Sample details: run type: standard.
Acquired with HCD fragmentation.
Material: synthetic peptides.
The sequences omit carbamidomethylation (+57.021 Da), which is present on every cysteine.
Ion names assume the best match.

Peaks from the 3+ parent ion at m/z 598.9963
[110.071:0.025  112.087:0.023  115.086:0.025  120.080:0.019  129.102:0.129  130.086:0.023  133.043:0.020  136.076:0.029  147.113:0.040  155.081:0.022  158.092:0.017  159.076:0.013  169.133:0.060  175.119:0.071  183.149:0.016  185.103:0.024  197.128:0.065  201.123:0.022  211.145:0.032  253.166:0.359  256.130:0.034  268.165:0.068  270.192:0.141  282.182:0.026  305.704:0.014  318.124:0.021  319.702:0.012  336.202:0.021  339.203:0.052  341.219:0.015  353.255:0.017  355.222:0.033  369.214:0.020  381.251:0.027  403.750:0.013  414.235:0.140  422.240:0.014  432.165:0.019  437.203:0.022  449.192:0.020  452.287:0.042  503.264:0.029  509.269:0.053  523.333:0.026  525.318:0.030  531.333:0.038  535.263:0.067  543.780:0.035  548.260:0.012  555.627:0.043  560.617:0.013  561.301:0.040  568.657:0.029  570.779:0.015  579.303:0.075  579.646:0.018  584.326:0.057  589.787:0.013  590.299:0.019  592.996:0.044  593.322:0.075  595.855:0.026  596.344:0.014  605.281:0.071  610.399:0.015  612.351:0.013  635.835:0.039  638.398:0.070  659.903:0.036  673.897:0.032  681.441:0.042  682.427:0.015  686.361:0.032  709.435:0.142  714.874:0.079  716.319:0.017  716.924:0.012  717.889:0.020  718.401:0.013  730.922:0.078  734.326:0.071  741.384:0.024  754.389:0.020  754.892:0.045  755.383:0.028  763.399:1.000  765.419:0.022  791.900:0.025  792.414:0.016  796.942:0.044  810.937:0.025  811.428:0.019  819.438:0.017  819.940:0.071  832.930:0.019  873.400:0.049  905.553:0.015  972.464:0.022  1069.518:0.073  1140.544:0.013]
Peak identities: 763.399 (y14++), 253.166 (b2-NH3+), 709.435 (b7+), 270.192 (b2+), 714.874 (y13++), 730.922 (b14++), 593.322 (precursor-NH3+++), 579.303 (y10++), 1069.518 (y9-NH3+), 734.326 (y6+), 175.119 (y1+), 605.281 (y5+), 638.398 (b6+), 268.165 (internal-APV), 535.263 (y9-NH3++), 197.128 (internal-PV), 169.133 (internal-PV-CO), 509.269 (y14+++), 873.400 (y7-NH3+), 754.892 (y14-NH3++), 592.996 (precursor-H2O+++), 681.441 (a7+), 561.301 (y15+++), 635.835 (y11++), 531.333 (b10++), 543.780 (y9++), 256.130 (internal-PGT), 355.222 (b7++), 673.897 (b13++), 686.361 (y12++), 525.318 (b5+), 381.251 (internal-LAPV), 595.855 (b11++), 282.182 (internal-LAP), 810.937 (b15++), 112.087 (immonium R-NH3), 972.464 (y8-NH3+), 437.203 (y7-NH3++), 155.081 (internal-PG), 318.124 (y2-NH3+), 754.389 (y14-H2O++), 133.043 (immonium C(cam)), 449.192 (y3+), 369.214 (internal-PGTL), 832.930 (y15-NH3++), 432.165 (y3-NH3+), 158.092 (y1-NH3+), 716.319 (y6-H2O+), 570.779 (y10-NH3++), 610.399 (a6+), 905.553 (b9+), 1140.544 (y10-NH3+), 403.750 (b8++), 159.076 (internal-GT), 548.260 (y4+), 319.702 (b6++)
Suggested sequence: LRPGTLAPVREGVNCR
Estimated confidence: 99%
PTMs: only the fixed ones | Formula: C75H131N27O22S | Mass error: -0.7 ppm | Explained intensity: 73% | Cleavages seen: 15 of 15 | Measured neutral mass: 1793.967 Da | Order not fixed by the main ion series: none